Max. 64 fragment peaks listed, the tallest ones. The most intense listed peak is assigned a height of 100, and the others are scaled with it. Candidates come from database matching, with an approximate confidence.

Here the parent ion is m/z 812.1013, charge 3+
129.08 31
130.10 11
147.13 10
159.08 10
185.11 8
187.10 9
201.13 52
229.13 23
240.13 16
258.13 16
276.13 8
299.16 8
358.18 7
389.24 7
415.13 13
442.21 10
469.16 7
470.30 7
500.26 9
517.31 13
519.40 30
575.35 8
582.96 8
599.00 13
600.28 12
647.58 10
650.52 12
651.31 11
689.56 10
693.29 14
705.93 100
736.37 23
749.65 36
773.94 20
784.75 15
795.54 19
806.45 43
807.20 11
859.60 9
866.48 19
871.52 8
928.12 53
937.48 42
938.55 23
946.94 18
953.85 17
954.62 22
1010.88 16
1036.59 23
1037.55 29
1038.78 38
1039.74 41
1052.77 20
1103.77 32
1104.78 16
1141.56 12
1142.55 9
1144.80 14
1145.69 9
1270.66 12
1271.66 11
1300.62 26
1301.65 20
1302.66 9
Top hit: DLEGLSQRLEEKVAAYDKLEK
Confidence: 99%
Competing matches: none close
PTMs: none
Calculated mass: 2433.2751 Da
Bond coverage: 14 of 20
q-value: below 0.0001
Taxon: Mus musculus
Peak annotations:
129.08 → y1-18
147.13 → y1
201.13 → a2
229.13 → b2
258.13 → y2-18
276.13 → y2
358.18 → b3
389.24 → y3
415.13 → b4
517.31 → y4
582.96 → y10^2
647.58 → y11^2
693.29 → y18^3
736.37 → y19^3
749.65 → b13^2
773.94 → y20^3
795.54 → y6
806.45 → prec-18^3
866.48 → y7
871.52 → a8
937.48 → y8
938.55 → y8 isotope
1010.88 → y17^2
1036.59 → y9
1038.78 → y18^2
1103.77 → y19^2
1141.56 → b10
1142.55 → b10 isotope
1144.80 → b20^2
1270.66 → b11
1271.66 → b11 isotope

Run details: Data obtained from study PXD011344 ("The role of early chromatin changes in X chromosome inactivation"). organism=Mus musculus. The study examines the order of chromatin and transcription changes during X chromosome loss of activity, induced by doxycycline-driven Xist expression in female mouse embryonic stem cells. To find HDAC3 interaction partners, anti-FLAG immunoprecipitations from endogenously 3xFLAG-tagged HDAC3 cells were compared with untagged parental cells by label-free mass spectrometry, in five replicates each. The sample: strain: TX1072 female embryonic stem cell line or derived clone; material: embryonic stem cell nuclear extract; extract: anti-FLAG immunoprecipitation, on-bead digest. For digestion, trypsin was used. Fragmentation by HCD; spectra measured on Orbitrap Fusion. MS2 resolution: low (0.5 m/z tolerance).